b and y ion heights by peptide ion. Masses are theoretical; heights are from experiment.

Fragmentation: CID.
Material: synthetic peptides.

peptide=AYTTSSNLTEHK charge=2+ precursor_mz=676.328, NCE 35
235.11 11 b2
284.17 9 y2
336.16 8 b3
371.20 1 y6^2
413.21 8 y3
414.71 1 y7^2
437.20 2 b4
458.23 7 y8^2
508.75 28 y9^2
514.26 26 y4
524.24 3 b5
559.28 100 y10^2
611.27 12 b6
627.35 9 y5
640.81 17 y11^2
725.31 2 b7
741.39 16 y6
828.42 36 y7
838.39 7 b8
915.45 51 y8
939.44 1 b9
1016.50 45 y9
1068.48 4 b10
1117.55 35 y10
1205.54 13 b11
1280.61 1 y11

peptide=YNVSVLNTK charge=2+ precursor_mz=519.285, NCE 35
147.11 1 y1
248.16 3 y2
278.11 60 b2
287.68 1 y5^2
331.20 1 y6^2
362.20 12 y3
377.18 26 b3
380.73 2 y7^2
437.75 1 y8^2
464.21 5 b4
475.29 39 y4
563.28 5 b5
574.36 26 y5
661.39 100 y6
676.37 3 b6
760.46 73 y7
790.41 2 b7
874.50 6 y8
891.46 1 b8

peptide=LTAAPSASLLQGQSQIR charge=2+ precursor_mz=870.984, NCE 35
286.18 1 b3
288.20 3 y2
357.21 7 b4
416.26 4 y3
454.27 1 b5
465.26 1 y8^2
503.29 23 y4
541.30 2 b6
565.32 1 y10^2
600.84 1 y11^2
612.34 5 b7
631.35 7 y5
644.35 1 y12^2
688.37 54 y6
692.88 100 y13^2
699.37 2 b8
728.40 25 y14^2
763.92 6 y15^2
812.45 9 b9
814.44 2 y16^2
816.43 43 y7
925.54 8 b10
929.52 36 y8
1042.60 15 y9
1053.59 18 b11
1110.62 4 b12
1129.63 30 y10
1200.67 7 y11
1238.67 12 b13
1287.70 4 y12
1325.71 2 b14
1384.75 63 y13
1453.76 4 b15
1455.79 2 y14
1526.83 1 y15
1566.85 5 b16
1627.88 1 y16

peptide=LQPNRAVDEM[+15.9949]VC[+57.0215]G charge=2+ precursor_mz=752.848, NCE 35
236.07 6 y2
242.15 5 b2
335.14 4 y3
339.20 1 b3
390.23 1 b7^2
453.25 1 b4
482.17 5 y4
512.26 1 b9^2
583.75 1 y10^2
585.78 4 b10^2
609.35 3 b5
611.22 4 y5
632.28 100 y11^2
635.32 7 b11^2
680.38 4 b6
696.31 2 y12^2
715.33 24 b12^2
726.24 10 y6
779.45 24 b7
825.31 2 y7
894.48 11 b8
896.35 2 y8
1023.52 10 b9
1052.45 1 y9
1166.49 1 y10
1170.56 7 b10
1263.55 36 y11
1269.63 20 b11
1391.60 1 y12
1429.66 1 b12

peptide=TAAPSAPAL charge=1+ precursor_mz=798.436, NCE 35
244.13 1 b3
300.19 15 y3
341.18 1 b4
371.23 5 y4
428.21 3 b5
458.26 1 y5
499.25 96 b6
555.31 100 y6
596.30 3 b7
626.35 35 y7
667.34 14 b8
697.39 1 y8

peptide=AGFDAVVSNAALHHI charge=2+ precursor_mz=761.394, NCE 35
269.16 7 y2
276.13 1 b3
388.21 9 y7^2
391.16 8 b4
406.22 12 y3
462.20 11 b5
481.26 1 y9^2
519.30 11 y4
561.27 27 b6
566.32 11 y11^2
590.34 19 y5
623.83 10 y12^2
627.32 2 b13^2
660.34 19 b7
661.38 18 y6
695.85 48 b14^2
697.36 14 y13^2
725.88 6 y14^2
747.37 4 b8
775.42 16 y7
861.41 3 b9
862.45 83 y8
932.45 8 b10
961.52 100 y9
1003.48 7 b11
1060.59 27 y10
1116.57 8 b12
1131.63 8 y11
1246.65 2 y12
1253.63 10 b13
1390.69 2 b14
1393.72 1 y13

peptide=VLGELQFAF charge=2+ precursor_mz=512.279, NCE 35
166.09 47 y1
213.16 4 b2
237.12 17 y2
270.18 1 b3
384.19 62 y3
399.22 26 b4
512.25 2 y4
512.31 2 b5
625.33 14 y5
640.37 70 b6
754.38 1 y6
787.43 20 b7
811.40 2 y7
858.47 100 b8

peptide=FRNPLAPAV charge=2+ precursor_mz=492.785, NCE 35
189.12 1 y2
258.14 1 b4^2
286.18 70 y3
304.18 1 b2
350.20 1 b6^2
357.21 17 y4
398.73 13 b7^2
418.22 2 b3
419.25 1 y8^2
434.25 34 b8^2
470.30 2 y5
515.27 1 b4
567.35 2 y6
628.36 19 b5
681.39 1 y7
699.39 100 b6
796.45 1 b7
837.49 1 y8
867.48 6 b8

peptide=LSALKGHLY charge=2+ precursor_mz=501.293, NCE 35
182.08 10 y1
201.12 15 b2
245.13 1 y4^2
272.16 12 b3
295.17 35 y2
309.17 2 y5^2
354.21 22 b7^2
365.72 3 y6^2
385.24 8 b4
401.23 73 y7^2
410.76 100 b8^2
432.22 3 y3
444.75 72 y8^2
489.25 27 y4
513.34 2 b5
570.36 2 b6
617.34 35 y5
707.42 87 b7
730.42 27 y6
801.46 41 y7
820.50 11 b8
888.49 13 y8

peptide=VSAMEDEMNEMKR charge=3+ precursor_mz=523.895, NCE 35
152.11 1 y2^2
175.12 1 y1
187.11 3 b2
258.14 6 b3
282.15 1 y4^2
303.21 1 y2
339.17 1 y5^2
389.19 1 b4
404.69 1 y6^2
434.25 1 y3
469.22 3 y7^2
518.23 3 b5
563.30 1 y4
591.25 9 y9^2
633.25 1 b6
656.77 14 y10^2
677.34 1 y5
692.29 100 y11^2
698.28 1 b12^2
735.80 54 y12^2
762.30 1 b7
808.38 1 y6
893.34 1 b8
937.42 1 y7
1052.45 1 y8
1136.42 1 b10
1181.49 1 y9

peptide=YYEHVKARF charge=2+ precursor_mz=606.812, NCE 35
261.16 1 y4^2
322.19 13 y2
327.13 18 b2
379.23 52 y6^2
393.22 32 y3
443.75 48 y7^2
446.22 1 b7^2
456.18 7 b3
521.32 100 y4
524.27 69 b8^2
525.28 38 y8^2
593.24 24 b4
620.39 65 y5
692.30 48 b5
757.45 67 y6
820.40 5 b6
886.49 40 y7
891.44 4 b7
1047.54 1 b8
1049.55 2 y8

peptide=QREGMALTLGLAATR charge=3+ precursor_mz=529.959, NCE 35
174.11 1 y3^2
175.12 6 y1
207.61 1 b3^2
236.12 1 b4^2
266.17 1 y5^2
276.17 18 y2
285.17 2 b2
294.68 1 y6^2
337.16 1 b6^2
347.20 47 y3
351.22 5 y7^2
393.70 4 b7^2
401.74 8 y8^2
414.21 4 b3
418.24 38 y4
444.22 19 b8^2
458.28 2 y9^2
471.23 3 b4
500.77 100 b9^2
529.28 1 b10^2
531.32 1 y5
559.32 1 y11^2
585.82 57 b11^2
588.35 91 y6
602.27 2 b5
621.34 66 b12^2
652.36 2 y13^2
656.86 40 b13^2
673.31 6 b6
701.43 12 y7
707.38 26 b14^2
786.39 4 b7
802.48 5 y8
887.44 4 b8
1000.52 1 b9
1057.55 2 b10

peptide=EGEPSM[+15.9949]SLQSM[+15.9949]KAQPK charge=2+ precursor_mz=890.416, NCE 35
316.11 1 b3
372.22 4 y3
443.26 7 y4
523.79 1 y9^2
567.30 3 y10^2
571.36 6 y5
640.82 1 y11^2
647.23 5 b6
669.29 10 b12^2
684.34 3 y12^2
704.81 2 b13^2
718.39 12 y6
732.86 100 y13^2
734.27 9 b7
768.84 1 b14^2
797.38 11 y14^2
805.42 14 y7
817.36 17 b15^2
825.89 21 y15^2
847.35 6 b8
933.48 6 y8
975.41 3 b9
1046.57 7 y9
1062.44 1 b10
1133.60 12 y10
1209.48 3 b11
1280.63 2 y11
1337.57 2 b12
1367.67 4 y12
1408.61 9 b13
1536.67 24 b14